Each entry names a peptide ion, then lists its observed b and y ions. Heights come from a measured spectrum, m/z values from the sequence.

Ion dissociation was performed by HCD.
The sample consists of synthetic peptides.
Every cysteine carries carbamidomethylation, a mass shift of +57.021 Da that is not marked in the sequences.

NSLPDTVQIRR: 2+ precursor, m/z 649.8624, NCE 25
peak 175.1190 I=15.4 "y1"
peak 202.0822 I=8.2 "b2"
peak 315.1663 I=20.6 "b3"
peak 386.7430 I=100.0 "y6^2"
peak 492.7829 I=30.0 "y8^2"
peak 527.2460 I=8.4 "b5"
peak 549.3250 I=10.4 "y9^2"
peak 592.8409 I=4.1 "y10^2"
peak 772.4788 I=18.6 "y6"
peak 968.5048 I=6.3 "b9"
peak 984.5585 I=20.9 "y8"
peak 1124.6058 I=11.2 "b10"

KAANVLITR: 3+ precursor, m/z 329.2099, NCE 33
peak 175.1190 I=100.0 "y1"
peak 271.1765 I=8.0 "b3"
peak 276.1666 I=26.5 "y2"
peak 385.2194 I=9.0 "b4"
peak 389.2507 I=82.6 "y3"
peak 484.2878 I=19.7 "b5"
peak 502.3347 I=18.0 "y4"

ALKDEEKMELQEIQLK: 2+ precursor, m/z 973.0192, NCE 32
peak 147.1128 I=32.5 "y1"
peak 185.1284 I=12.3 "b2"
peak 260.1969 I=67.3 "y2"
peak 313.2234 I=9.1 "b3"
peak 388.2554 I=68.0 "y3"
peak 428.2504 I=61.1 "b4"
peak 501.3395 I=57.4 "y4"
peak 557.2930 I=38.2 "b5"
peak 658.3317 I=25.1 "b11^2"
peak 686.3356 I=51.4 "b6"
peak 722.8530 I=59.9 "b12^2"
peak 758.4407 I=31.8 "y6"
peak 759.3976 I=11.6 "y12^2"
peak 779.3951 I=40.5 "b13^2"
peak 814.4305 I=37.8 "b7"
peak 816.9111 I=20.6 "y13^2"
peak 843.4244 I=40.6 "b14^2"
peak 871.5247 I=38.3 "y7"
peak 880.9586 I=100.0 "y14^2"
peak 899.9664 I=15.7 "b15^2"
peak 937.5006 I=16.8 "y15^2"
peak 945.4710 I=29.2 "b8"
peak 1000.5673 I=59.0 "y8"
peak 1074.5135 I=32.5 "b9"
peak 1131.6078 I=78.0 "y9"
peak 1187.5977 I=40.0 "b10"
peak 1259.7028 I=53.9 "y10"
peak 1315.6562 I=32.3 "b11"
peak 1388.7454 I=31.3 "y11"
peak 1444.6989 I=35.2 "b12"
peak 1517.7880 I=30.1 "y12"
peak 1557.7828 I=38.2 "b13"
peak 1632.8149 I=41.4 "y13"
peak 1685.8414 I=15.1 "b14"
peak 1760.9099 I=8.0 "y14"
peak 1798.9255 I=4.9 "b15"

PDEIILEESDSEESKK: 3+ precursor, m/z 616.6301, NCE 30
peak 147.1128 I=17.7 "y1"
peak 213.0870 I=29.4 "b2"
peak 275.2078 I=5.5 "y2"
peak 342.1296 I=46.7 "b3"
peak 354.1821 I=13.2 "y6^2"
peak 362.2398 I=13.0 "y3"
peak 411.6956 I=4.1 "y7^2"
peak 455.2116 I=100.0 "y8^2"
peak 455.2137 I=100.0 "b4"
peak 491.2824 I=13.4 "y4"
peak 519.7329 I=15.0 "y9^2"
peak 568.2977 I=78.4 "b5"
peak 584.2542 I=16.4 "y10^2"
peak 620.3250 I=13.2 "y5"
peak 640.7963 I=25.3 "y11^2"
peak 681.3818 I=38.9 "b6"
peak 697.3383 I=38.3 "y12^2"
peak 707.3570 I=36.0 "y6"
peak 753.8803 I=11.1 "y13^2"
peak 810.4244 I=21.5 "b7"
peak 818.4016 I=20.8 "y14^2"
peak 822.3840 I=34.5 "y7"
peak 875.9151 I=30.8 "y15^2"
peak 909.4160 I=57.5 "y8"
peak 939.4670 I=7.5 "b8"
peak 1038.4586 I=36.9 "y9"
peak 1167.5012 I=24.7 "y10"
peak 1280.5852 I=14.8 "y11"